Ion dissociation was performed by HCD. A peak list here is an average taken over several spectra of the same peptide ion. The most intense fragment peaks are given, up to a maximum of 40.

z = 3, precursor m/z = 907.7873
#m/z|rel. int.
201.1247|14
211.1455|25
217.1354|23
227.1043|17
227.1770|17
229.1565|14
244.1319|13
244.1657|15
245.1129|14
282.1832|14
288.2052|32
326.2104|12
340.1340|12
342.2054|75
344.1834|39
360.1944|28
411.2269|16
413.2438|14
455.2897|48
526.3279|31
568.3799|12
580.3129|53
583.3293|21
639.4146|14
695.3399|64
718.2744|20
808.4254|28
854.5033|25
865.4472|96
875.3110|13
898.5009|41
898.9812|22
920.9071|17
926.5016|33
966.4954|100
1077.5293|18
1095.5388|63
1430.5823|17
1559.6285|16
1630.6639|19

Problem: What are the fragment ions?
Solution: 288.2052 -> y2+ +IR, 580.3129 -> y4+ +YE, 695.3399 -> y5+ +D, 808.4254 -> y6+ +I, 865.4472 -> y7+ +G, 966.4954 -> y8+ +T, 1095.5388 -> y9+ +E, 342.2054 -> b3+ +IDL, 455.2897 -> b4+ +L, 568.3799 -> b5+ +L, 639.4146 -> b6+ +A, 854.5033 -> b8+ +SQ, 201.1247 -> a2+, 211.1455 -> int(PL), 227.1770 -> int(LL), 282.1832 -> int(PLA), 411.2269 -> int(PLAE)

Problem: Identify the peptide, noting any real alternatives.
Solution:
#1 IDLLLASQPLAECC[Carbamidomethyl]VETGIDYEIR [0.99]